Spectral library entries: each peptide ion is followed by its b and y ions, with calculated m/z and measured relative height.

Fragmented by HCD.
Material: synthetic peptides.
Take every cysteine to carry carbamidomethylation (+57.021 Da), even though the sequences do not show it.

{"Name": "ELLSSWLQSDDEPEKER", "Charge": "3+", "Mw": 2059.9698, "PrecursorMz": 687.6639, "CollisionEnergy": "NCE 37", "mz": [658.352, 1104.480, 243.134, 787.394, 1232.539, 902.421, 432.257, 175.119, 1017.448, 1345.623, 673.315, 304.162, 616.773, 552.744, 329.680, 561.299, 766.355, 853.387, 356.218, 809.871, 451.714, 509.228, 394.201, 909.929, 1531.702, 443.250], "intensity": [100, 85, 61, 51, 35, 34, 26, 25, 24, 22, 20, 12, 11, 11, 11, 7, 6, 5, 5, 5, 4, 3, 2, 2, 2, 1], "assignment": ["y5", "y9", "b2", "y6", "y10", "y7", "y3", "y1", "y8", "y11", "y11++", "y2", "y10++", "y9++", "y5++", "y4", "y12++", "y14++", "b3", "y13++", "y7++", "y8++", "y6++", "y15++", "y12", "b4"]}

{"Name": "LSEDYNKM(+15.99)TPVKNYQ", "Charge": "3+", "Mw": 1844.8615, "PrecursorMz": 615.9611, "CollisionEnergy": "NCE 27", "mz": [866.896, 748.399, 201.123, 823.380, 147.076, 374.703, 850.394, 850.403, 758.859, 552.278, 310.140, 701.345, 849.446, 445.193, 768.872, 549.742, 651.346, 619.814, 424.183, 1098.477, 499.218, 562.792, 997.430, 996.482, 722.299, 330.166, 425.227, 608.256, 598.269, 711.850, 1294.598, 425.701, 1124.577, 1238.620, 647.803, 498.745], "intensity": [100, 93, 90, 65, 63, 51, 36, 36, 31, 30, 22, 19, 15, 14, 12, 12, 10, 10, 9, 8, 8, 6, 5, 5, 4, 4, 4, 3, 3, 3, 2, 2, 1, 1, 1, 1], "assignment": ["y14++", "y6", "b2", "y13++", "y1", "y6++", "b7", "b14++", "y12++", "y4", "y2", "y11++", "y7", "b4", "b13++", "b9++", "y5", "y10++", "y3", "b9", "b8++", "y9++", "b8", "y8", "b6", "b3", "y7++", "b5", "b10++", "b12++", "b11", "b7++", "y9", "y10", "b11++", "y8++"]}

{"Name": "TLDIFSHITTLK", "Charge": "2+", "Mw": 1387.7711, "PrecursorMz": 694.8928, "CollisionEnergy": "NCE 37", "mz": [330.166, 215.139, 946.536, 462.292, 799.467, 1174.647, 147.113, 575.376, 712.435, 260.197, 814.409, 1059.620, 361.245, 473.771, 927.493, 587.827, 1028.541, 530.313, 443.250, 356.721, 400.237, 644.369, 677.350, 590.318, 1129.589, 1287.731], "intensity": [100, 52, 39, 32, 29, 26, 22, 19, 18, 12, 12, 9, 9, 8, 6, 5, 5, 5, 4, 4, 4, 2, 2, 1, 1, 1], "assignment": ["b3", "b2", "y8", "y4", "y7", "y10", "y1", "y5", "y6", "y2", "b7", "y9", "y3", "y8++", "b8", "y10++", "b9", "y9++", "b4", "y6++", "y7++", "y11++", "b6", "b5", "b10", "y11"]}

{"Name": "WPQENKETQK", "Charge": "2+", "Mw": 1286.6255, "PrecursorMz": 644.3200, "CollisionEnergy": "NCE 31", "mz": [551.280, 1101.553, 876.442, 1004.501, 147.113, 376.219, 747.400, 502.754, 284.139, 505.262, 412.198, 1013.469, 275.171, 633.357, 541.241, 1141.527, 571.267, 507.238, 783.378, 655.283, 912.421], "intensity": [100, 19, 17, 16, 12, 11, 10, 8, 7, 6, 4, 4, 3, 2, 1, 1, 1, 1, 1, 1, 1], "assignment": ["y9++", "y9", "y7", "y8", "y1", "y3", "y6", "y8++", "b2", "y4", "b3", "b8", "y2", "y5", "b4", "b9", "b9++", "b8++", "b6", "b5", "b7"]}

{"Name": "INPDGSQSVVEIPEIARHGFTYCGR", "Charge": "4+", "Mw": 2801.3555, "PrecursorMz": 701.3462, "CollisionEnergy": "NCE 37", "mz": [782.378, 903.441, 952.975, 175.119, 838.920, 228.134, 733.852, 669.330, 1046.026, 997.431, 1002.510, 521.921, 860.372, 1110.055, 612.788, 648.338, 799.358], "intensity": [100, 27, 24, 23, 21, 18, 17, 15, 12, 8, 7, 6, 5, 4, 4, 4, 3], "assignment": ["y13++", "y15++", "y16++", "y1", "y14++", "b2", "y12++", "y11++", "y18++", "y8", "y17++", "y13+++", "y7", "y19++", "y10++", "b18+++", "b8"]}

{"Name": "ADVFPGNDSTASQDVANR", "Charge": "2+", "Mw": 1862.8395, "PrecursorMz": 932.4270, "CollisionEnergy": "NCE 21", "mz": [716.327, 789.861, 1431.646, 286.140, 433.208, 360.199, 789.385, 1048.502, 839.395, 1163.529, 860.422, 1334.593, 574.294, 289.162, 1075.469, 459.267, 702.353, 1504.655, 961.470, 530.261, 701.325, 816.352, 175.119, 1277.572, 1004.432, 903.384, 1578.714, 1290.560, 1405.587, 587.282, 1575.692, 1162.501, 1689.735, 896.908, 187.071, 667.800], "intensity": [100, 24, 24, 16, 10, 5, 4, 3, 3, 2, 2, 2, 2, 2, 2, 2, 2, 1, 1, 1, 1, 1, 1, 1, 1, 1, 1, 1, 1, 1, 1, 1, 1, 1, 1, 1], "assignment": ["y14++", "y15++", "y14", "b3", "b4", "y3", "y7", "y10", "y16++", "y11", "y8", "y13", "y5", "y2", "b11", "y4", "y6", "b15", "y9", "b5", "b7", "b8", "y1", "y12", "b10", "b9", "y15", "b13", "b14", "b6", "b16", "b12", "b17", "y17++", "b2", "y13++"]}

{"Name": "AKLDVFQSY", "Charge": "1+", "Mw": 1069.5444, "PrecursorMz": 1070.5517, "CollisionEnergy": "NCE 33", "mz": [428.250, 527.319, 674.387, 200.139, 802.446, 889.478, 313.223, 397.172, 182.081, 544.240, 269.113, 999.515, 643.309], "intensity": [100, 91, 60, 52, 43, 26, 21, 12, 11, 7, 4, 4, 4], "assignment": ["b4", "b5", "b6", "b2", "b7", "b8", "b3", "y3", "y1", "y4", "y2", "y8", "y5"]}

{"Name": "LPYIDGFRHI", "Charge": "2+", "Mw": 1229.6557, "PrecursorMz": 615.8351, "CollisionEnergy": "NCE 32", "mz": [744.379, 857.463, 1020.526, 559.293, 629.352, 211.144, 374.207, 1117.579, 269.161, 510.767, 550.288, 429.235, 572.330, 425.262, 132.102, 602.318, 962.509, 372.693, 487.292], "intensity": [100, 98, 93, 71, 69, 32, 29, 25, 9, 8, 6, 6, 5, 4, 3, 3, 3, 3, 3], "assignment": ["y6", "y7", "y8", "y9++", "y5", "b2", "b3", "y9", "y2", "y8++", "b9++", "y7++", "y4", "y3", "y1", "b5", "b8", "y6++", "b4"]}

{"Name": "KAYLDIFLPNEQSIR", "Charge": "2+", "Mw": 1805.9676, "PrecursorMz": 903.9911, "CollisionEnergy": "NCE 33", "mz": [843.432, 1103.584, 956.516, 1331.695, 1216.668, 591.314, 1444.779, 476.287, 704.398, 363.203, 851.466, 503.294, 964.550, 175.119, 1607.843, 1678.880, 200.139, 746.379, 375.235, 632.336, 288.203, 422.220, 1175.646], "intensity": [100, 62, 38, 37, 28, 21, 16, 16, 12, 12, 11, 10, 9, 9, 8, 7, 6, 4, 3, 2, 2, 1, 1], "assignment": ["y7", "y9", "y8", "y11", "y10", "b5", "y12", "b4", "b6", "b3", "b7", "y4", "b8", "y1", "y13", "y14", "b2", "y6", "y3", "y5", "y2", "y7++", "b10"]}

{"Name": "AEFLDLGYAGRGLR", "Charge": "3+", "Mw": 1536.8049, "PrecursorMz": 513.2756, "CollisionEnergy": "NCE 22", "mz": [669.370, 539.294, 595.836, 201.087, 481.780, 425.238, 348.155, 733.891, 461.239, 396.727, 576.266, 689.350, 315.196, 175.119, 746.372, 279.677], "intensity": [100, 33, 32, 23, 9, 9, 8, 4, 2, 1, 1, 1, 1, 1, 1, 1], "assignment": ["y12++", "y10++", "y11++", "b2", "y9++", "y8++", "b3", "y13++", "b4", "y7++", "b5", "b6", "y6++", "y1", "b7", "y5++"]}